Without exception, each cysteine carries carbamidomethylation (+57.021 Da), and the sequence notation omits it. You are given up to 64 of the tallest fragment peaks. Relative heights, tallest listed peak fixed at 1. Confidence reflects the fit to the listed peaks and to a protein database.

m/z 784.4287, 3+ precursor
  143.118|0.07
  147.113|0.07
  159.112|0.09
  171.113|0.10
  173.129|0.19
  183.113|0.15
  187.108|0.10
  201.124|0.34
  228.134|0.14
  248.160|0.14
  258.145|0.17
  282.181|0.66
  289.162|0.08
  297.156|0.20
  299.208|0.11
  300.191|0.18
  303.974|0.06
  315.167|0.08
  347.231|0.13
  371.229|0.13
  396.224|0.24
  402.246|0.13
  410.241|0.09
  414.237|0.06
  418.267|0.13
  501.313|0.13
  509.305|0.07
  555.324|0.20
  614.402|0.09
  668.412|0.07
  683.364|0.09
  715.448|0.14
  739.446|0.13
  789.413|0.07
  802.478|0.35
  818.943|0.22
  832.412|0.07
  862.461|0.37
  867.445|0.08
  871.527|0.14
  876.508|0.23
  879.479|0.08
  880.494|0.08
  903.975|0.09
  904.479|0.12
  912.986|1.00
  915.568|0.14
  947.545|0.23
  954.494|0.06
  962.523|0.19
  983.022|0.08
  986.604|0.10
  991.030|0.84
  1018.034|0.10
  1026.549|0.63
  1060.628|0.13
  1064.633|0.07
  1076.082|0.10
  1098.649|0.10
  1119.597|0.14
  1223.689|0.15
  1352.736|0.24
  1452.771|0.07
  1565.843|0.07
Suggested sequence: ISVAGVTSANVEYLAHAIHAVTK
Confidence: 99%
Also possible: n/a
Modified residues: none; Formula: C105H171N29O32; Intensity explained: 75%; Bonds covered: 21 of 22; Source protein: Aspartate aminotransferase, mitochondrial (got2a, Q7SYK7); Neutral mass: 2350.264 Da
Peak labels:
y1: 147.113
y2: 248.160
y3: 347.231
y4: 418.267
y5: 555.324
y6: 668.412
y7: 739.446
y8: 876.508
y9: 947.545
y10: 1060.628
y11: 1223.689
y12: 1352.736
y14: 1565.843
y15^2: 818.943
y16^2: 862.461
y17^2: 912.986
y18^2: 962.523
y19^2: 991.030
y20^2: 1026.549
y21^2: 1076.082
y22^2: 1119.597
b2: 201.124
b3: 300.191
b4: 371.229
y17-H2O^2: 903.975
y17-NH3^2: 904.479
y20-NH3^2: 1018.034
b2-H2O: 183.113
b3-H2O: 282.181
b5-H2O: 410.241
b6-H2O: 509.305
a2: 173.129
internal-VA-CO: 143.118
internal-SV-CO: 159.112
internal-VA: 171.113
internal-SV: 187.108
internal-VAG: 228.134
internal-SVA: 258.145
internal-SVAG: 315.167
Probable second peptide in the scan: KPLVIVAEDVDGEALSTLVLNR (3+), giving y2 289.162, y3 402.246, y4 501.313, y5 614.402, y6 715.448, y7 802.478, y8 915.568, y9 986.604, b10 1064.633

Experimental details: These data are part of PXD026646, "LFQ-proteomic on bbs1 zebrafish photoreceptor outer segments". The sample comes from Danio rerio. Outer segments isolated from dissected retinae, sucrose gradient enrichment, iST kit digestion (trypsin), iRT spike-in; nanoLC C18 (M-Class) on Q Exactive HF-X, DDA top20 HCD, label-free quantification. Recorded for this sample: material: photoreceptor outer segments (retina); genotype: bbs1 knockout; time: adult, 5 months; extract: sucrose gradient enriched outer segments. The enzyme used for digestion was trypsin. The spectra were recorded with HCD fragmentation.